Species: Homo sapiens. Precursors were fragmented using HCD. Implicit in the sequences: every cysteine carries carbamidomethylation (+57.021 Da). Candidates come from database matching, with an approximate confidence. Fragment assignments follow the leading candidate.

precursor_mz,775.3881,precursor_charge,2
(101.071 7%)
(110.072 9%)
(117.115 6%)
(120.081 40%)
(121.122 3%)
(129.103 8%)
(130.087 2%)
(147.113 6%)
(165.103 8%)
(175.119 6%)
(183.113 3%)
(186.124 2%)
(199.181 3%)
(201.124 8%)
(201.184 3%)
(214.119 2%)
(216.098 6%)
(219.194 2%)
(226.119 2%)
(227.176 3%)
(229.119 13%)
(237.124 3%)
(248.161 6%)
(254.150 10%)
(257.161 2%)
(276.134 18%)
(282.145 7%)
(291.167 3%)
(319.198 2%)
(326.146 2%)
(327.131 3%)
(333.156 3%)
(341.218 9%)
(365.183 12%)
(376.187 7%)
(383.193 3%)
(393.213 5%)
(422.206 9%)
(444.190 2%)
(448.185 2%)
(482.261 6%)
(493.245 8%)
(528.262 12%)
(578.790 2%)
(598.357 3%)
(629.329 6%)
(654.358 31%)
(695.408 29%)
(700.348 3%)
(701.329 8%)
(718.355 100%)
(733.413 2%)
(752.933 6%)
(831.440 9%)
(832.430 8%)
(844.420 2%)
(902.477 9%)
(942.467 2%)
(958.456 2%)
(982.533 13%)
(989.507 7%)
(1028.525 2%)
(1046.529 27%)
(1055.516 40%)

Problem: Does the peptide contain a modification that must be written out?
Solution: Yes, this peptide carries oxidation on M12.

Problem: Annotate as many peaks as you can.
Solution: [(147.11, "y1 +K"), (422.21, "y3 +M(ox)Q"), (493.25, "y4 +A"), (718.36, "y6 +PQ"), (831.44, "y7 +I"), (902.48, "y8 +A"), (989.51, "y9 +S"), (1046.53, "y10 +G"), (229.12, "b2 +LD"), (376.19, "b3 +F"), (129.10, "y1-H2O"), (130.09, "y1-NH3"), (257.16, "y2-H2O"), (654.36, "y6-CH4SO"), (982.53, "y10-CH4SO"), (1028.53, "y10-H2O"), (578.79, "y11-H2O^2"), (701.33, "b7-H2O"), (201.12, "a2"), (216.10, "int(GSA)"), (226.12, "int(PQ)"), (276.13, "int(FQ)"), (333.16, "int(FQG)"), (444.19, "int(PQAM(ox))"), (448.19, "int(DFQG)"), (101.07, "imm. Q"), (120.08, "imm. F")]

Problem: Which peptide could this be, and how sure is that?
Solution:
1) LDFQGSAIPQAM(ox)QK: 0.99